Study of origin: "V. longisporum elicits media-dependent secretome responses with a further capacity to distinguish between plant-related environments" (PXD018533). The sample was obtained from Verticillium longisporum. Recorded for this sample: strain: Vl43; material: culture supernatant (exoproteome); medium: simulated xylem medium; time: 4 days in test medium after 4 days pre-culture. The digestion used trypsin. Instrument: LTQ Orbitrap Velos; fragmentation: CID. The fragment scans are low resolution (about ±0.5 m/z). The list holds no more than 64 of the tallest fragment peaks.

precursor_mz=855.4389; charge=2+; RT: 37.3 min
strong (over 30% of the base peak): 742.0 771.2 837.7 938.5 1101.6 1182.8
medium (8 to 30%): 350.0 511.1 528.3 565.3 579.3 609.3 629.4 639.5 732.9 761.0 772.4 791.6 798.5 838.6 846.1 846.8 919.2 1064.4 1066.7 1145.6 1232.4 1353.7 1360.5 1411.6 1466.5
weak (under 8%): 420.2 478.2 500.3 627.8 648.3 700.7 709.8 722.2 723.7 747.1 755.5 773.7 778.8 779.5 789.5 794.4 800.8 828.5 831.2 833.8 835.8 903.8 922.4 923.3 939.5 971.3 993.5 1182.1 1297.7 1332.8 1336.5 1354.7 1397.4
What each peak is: 629.4 = y5 | 771.2 = y7 | 1182.8 = y11 | 1297.7 = y12 | 1411.6 = y14 | 742.0 = y15^2+ | 528.3 = b6 | 1353.7 = b14 | 1466.5 = b15 | 732.9 = y15-18^2+ | 511.1 = b6-17 | 722.2 = b8-17 | 922.4 = b10-17 | 993.5 = b11-17 | 846.8 = precursor-18^2+ | 772.4 = y7 13C
ID: LNAGGDPNTVAAEE[Methyl]LPK (0.75) / LNAGGDPNTVAAE[Methyl]ELPK (0.10)
Too few site-determining ions to place the modification firmly.
Precursor neutral mass: 1708.863 Da